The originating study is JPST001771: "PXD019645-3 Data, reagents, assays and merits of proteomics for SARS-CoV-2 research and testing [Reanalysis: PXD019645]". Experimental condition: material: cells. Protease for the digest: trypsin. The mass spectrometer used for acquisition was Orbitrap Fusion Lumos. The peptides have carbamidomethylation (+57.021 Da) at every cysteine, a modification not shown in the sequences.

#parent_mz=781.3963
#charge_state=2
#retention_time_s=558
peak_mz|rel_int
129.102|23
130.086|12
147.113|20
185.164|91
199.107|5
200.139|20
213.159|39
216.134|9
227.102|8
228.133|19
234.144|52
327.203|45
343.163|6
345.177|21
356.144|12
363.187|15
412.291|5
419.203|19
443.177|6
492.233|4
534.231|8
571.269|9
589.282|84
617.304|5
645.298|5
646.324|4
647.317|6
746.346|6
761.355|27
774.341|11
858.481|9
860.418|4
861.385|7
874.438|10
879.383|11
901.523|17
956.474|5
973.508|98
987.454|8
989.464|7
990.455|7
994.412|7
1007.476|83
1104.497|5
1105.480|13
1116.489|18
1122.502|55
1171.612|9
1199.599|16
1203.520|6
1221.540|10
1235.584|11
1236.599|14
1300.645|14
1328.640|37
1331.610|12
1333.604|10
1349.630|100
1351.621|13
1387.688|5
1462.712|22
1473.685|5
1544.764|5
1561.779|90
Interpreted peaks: 147.113: y1 +K, 234.144: y2 +S, 363.187: y3 +E, 492.233: y4 +E, 589.282: y5 +P, 1007.476: y8 +FRD, 1122.502: y9 +D, 1235.584: y10 +I, 1349.630: y11 +N, 1462.712: y12 +I, 213.159: b2 +VI, 327.203: b3 +N, 858.481: b7, 973.508: b8 +D, 1199.599: b10 +PE, 1328.640: b11 +E, 129.102: y1-H2O, 130.086: y1-NH3, 216.134: y2-H2O, 345.177: y3-H2O, 571.269: y5-H2O, 989.464: y8-H2O, 990.455: y8-NH3, 1104.497: y9-H2O, 1105.480: y9-NH3, 1331.610: y11-H2O, 956.474: b8-NH3, 185.164: a2, 1171.612: a10, 1300.645: a11, 1561.779: prec, 199.107: int PE-CO, 200.139: int IN-CO, 227.102: int PE, 228.133: int IN, 343.163: int NID, 356.144: int PEE, 419.203: int DFR, 443.177: int PEES, 534.231: int DFRD
Suggested sequence: VINIDFRDPEESK
Probability correct: 99%
Modifications: none; Calculated mass: 1560.7784 Da; Explained intensity: 84%; Bond coverage: 11 of 12; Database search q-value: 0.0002; Residues whose order the peaks leave open: F6-R7